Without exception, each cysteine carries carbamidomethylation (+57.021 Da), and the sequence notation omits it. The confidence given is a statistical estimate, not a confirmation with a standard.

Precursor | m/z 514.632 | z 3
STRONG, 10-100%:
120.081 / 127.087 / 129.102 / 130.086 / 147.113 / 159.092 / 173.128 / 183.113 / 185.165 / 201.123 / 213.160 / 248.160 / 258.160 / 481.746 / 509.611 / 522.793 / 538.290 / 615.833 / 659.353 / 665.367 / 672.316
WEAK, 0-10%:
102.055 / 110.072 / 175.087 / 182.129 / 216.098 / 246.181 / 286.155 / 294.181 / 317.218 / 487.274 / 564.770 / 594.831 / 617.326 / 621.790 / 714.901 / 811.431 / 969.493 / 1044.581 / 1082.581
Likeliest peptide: LVVWAADRQAALTK (99%)
Chemical formula: C70H116N20O19
Calculated monoisotopic mass: 1540.8726 Da
Intensity explained: 55%
Precursor neutral mass: 1540.874 Da
Order taken from the database: A6-L12
Marked peaks:
129.102	y1-H2O
130.086	y1-NH3
147.113	y1
159.092	imm. W
185.165	a2
213.160	b2
248.160	y2
258.160	VW-CO internal
286.155	VW internal
487.274	y9²⁺
522.793	y10²⁺
615.833	y11²⁺
665.367	y12²⁺
714.901	y13²⁺
1044.581	y10

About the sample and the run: Source species: Homo sapiens. Sample conditions: method: Q Exactive, LC-MS/MS. Proteolytic enzyme: trypsin. Fragmented by HCD.